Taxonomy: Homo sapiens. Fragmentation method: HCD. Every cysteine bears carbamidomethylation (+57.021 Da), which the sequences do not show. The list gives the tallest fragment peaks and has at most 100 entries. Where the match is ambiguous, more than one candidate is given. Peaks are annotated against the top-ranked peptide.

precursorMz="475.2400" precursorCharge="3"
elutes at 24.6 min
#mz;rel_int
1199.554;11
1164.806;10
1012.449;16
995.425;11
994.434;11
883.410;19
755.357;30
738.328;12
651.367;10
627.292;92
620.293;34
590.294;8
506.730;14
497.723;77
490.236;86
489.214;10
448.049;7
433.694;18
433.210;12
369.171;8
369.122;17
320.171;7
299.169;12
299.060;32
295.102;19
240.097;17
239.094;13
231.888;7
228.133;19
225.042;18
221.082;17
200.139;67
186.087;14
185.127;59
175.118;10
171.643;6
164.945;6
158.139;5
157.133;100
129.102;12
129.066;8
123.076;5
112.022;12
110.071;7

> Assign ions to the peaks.
mz,ion
175.118,y1
433.210,y4
490.236,y5
627.292,y6
755.357,y7
883.410,y8
1012.449,y9
506.730,y9^2+
620.293,y11^2+
185.127,b2
299.169,b3
738.328,y7-NH3
369.171,y7-H2O^2+
433.694,y8-NH3^2+
994.434,y9-H2O
995.425,y9-NH3
497.723,y9-H2O^2+
157.133,a2
186.087,internal AN
200.139,internal NI-CO
228.133,internal NI
110.071,H immonium
158.139,a2 M+1

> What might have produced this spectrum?
1. LANIEQQHGNSGR (prob. 99%)

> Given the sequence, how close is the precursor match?
The mass error is +1.3 ppm, as the calculated m/z is 475.2394.